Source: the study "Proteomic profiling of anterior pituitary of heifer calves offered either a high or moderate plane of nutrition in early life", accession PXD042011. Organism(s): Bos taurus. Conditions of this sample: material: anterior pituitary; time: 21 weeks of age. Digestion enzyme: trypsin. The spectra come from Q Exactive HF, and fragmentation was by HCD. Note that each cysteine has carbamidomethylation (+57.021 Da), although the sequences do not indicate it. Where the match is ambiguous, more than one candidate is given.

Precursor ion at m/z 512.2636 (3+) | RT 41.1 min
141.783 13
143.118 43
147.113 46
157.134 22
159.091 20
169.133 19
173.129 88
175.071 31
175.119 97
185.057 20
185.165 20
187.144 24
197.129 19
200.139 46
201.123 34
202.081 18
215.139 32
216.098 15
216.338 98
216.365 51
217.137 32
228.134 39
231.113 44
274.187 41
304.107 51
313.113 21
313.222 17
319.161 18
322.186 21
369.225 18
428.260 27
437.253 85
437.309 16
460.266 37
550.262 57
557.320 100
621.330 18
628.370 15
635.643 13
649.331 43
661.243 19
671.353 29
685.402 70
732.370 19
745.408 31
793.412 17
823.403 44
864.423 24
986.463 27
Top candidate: REYTVTNNPWVR
How sure: 99%
Modified residues: none | Calculated mass: 1533.7688 Da | From protein: NBAS subunit of NRZ tethering complex (NBAS, A0A3Q1MF39) | Protein's organism: Bos taurus | Order not fixed by the main ion series: R1-T4, T6-N7
Matched peaks: y1 +R at 175.119, y2 +V at 274.187, y3 +W at 460.266, y4 +P at 557.320, b4 at 550.262, b5 +V at 649.331, b7 +TN at 864.423, b6-H2O at 732.370, imm W at 159.091